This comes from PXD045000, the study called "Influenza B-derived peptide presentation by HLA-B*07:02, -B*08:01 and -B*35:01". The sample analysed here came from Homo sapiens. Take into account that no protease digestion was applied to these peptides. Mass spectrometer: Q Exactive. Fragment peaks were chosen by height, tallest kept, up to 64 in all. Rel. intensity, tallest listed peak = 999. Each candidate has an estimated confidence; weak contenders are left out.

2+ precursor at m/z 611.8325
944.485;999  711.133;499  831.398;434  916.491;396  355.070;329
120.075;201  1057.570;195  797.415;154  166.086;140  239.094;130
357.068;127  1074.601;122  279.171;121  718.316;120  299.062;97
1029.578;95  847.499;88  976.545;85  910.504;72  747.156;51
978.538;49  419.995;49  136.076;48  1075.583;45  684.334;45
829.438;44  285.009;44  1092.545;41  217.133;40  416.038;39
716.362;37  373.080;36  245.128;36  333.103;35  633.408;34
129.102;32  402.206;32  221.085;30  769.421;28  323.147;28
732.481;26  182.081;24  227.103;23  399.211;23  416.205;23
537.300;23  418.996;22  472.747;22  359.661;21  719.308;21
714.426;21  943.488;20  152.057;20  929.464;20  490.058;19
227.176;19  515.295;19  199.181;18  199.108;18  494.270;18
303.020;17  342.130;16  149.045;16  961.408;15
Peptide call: FPSRDDLLLF
Assignment confidence: 99%
Modifications: none | Molecular formula: C58H87N13O16 | Monoisotopic mass: 1221.6394 Da | Precursor error: +9.0 ppm | Share of listed intensity explained: 48% | Cleavages seen: 6 of 9 | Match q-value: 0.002 | From protein: Interleukin-2 receptor subunit beta (IL2RB, P14784) | Precursor neutral mass: 1221.650 Da | Residues the ladder does not order: S3-D6
Ions assigned: y1 at 166.09, a2 at 217.13, b2 at 245.13, y2 at 279.17, b6++ at 359.66, b7++ at 416.21, b8++ at 472.75, int PSRDDL at 684.33, b6 at 718.32, b7 at 831.40, a8 at 916.49, b8 at 944.49, a9 at 1029.58, b9 at 1057.57, y9 at 1075.58